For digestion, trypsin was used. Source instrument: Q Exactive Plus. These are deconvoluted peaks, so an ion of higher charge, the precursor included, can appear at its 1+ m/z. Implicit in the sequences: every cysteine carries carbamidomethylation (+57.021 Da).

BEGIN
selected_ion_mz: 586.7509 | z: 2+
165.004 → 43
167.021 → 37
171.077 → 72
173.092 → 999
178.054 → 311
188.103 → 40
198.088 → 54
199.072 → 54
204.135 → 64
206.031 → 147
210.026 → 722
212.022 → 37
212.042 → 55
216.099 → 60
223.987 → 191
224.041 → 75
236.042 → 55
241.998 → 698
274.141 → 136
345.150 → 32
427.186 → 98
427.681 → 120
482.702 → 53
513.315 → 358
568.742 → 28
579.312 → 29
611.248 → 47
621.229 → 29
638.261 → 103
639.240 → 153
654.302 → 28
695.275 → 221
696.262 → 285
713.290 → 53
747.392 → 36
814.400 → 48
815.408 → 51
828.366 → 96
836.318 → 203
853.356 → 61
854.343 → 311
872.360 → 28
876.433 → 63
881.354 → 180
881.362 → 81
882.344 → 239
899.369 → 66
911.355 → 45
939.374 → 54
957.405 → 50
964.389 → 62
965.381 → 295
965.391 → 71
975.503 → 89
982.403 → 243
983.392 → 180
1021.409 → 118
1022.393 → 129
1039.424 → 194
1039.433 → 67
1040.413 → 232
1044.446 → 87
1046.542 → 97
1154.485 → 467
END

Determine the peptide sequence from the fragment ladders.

For precursor m/z 586.7509 and charge 2+: neutral mass 1171.487 Da.

The y ladder begins at 19.018 (water plus a proton) and is read from the C-terminus:
y2 173.092: +154.074 = a gap, perhaps G + P
y3 274.141: +101.049 = T
y? 654.302: +380.161 = an open gap
y? 828.366: +174.064 = a mass that would fit S + S
y? 957.405: +129.039 = E
y? 1044.446: +87.041 = S
Interval from the last y ion to the full peptide (MH+): 128.05 = Q

b series, reading in from the N-terminus, initial value a proton (1.007):
b2 216.099: +215.092 = a gap, perhaps N + T, or Q + S
b? 713.290: +497.191 = an open gap
b? 899.369: +186.079 = W
The whole peptide (MH+ - H2O) lies 255.11 above the last b ion, matching an open gap

Given the precursor mass, the b ion at 713.290 and the y ion at 654.302 break bonds that are 194.09 apart: a gap, perhaps G + H, or P + P

Result: QSE<174.064><194.09>WT<154.074>, incomplete where a mass is shown.

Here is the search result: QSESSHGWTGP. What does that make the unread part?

SS weighs 174.064, for the gap of 174.064.
HG weighs 194.080, for the gap of 194.09.
GP weighs 154.074, for the gap of 154.074.
Peptide mass: 1171.489 Da (calculated).

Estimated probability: 0.99
Peak annotations: 173.09 = y2 | 188.10 = a2 | 198.09 = b2-H2O | 199.07 = b2-NH3 | 216.10 = b2 | 274.14 = y3 | 638.26 = b6-H2O | 639.24 = b6-NH3 | 654.30 = y6 | 695.28 = b7-H2O | 696.26 = b7-NH3 | 713.29 = b7 | 828.37 = y8 | 881.35 = b8-H2O | 882.34 = b8-NH3 | 899.37 = b8 | 957.41 = y9 | 982.40 = b9-H2O | 983.39 = b9-NH3 | 1039.42 = b10-H2O | 1040.41 = b10-NH3 | 1044.45 = y10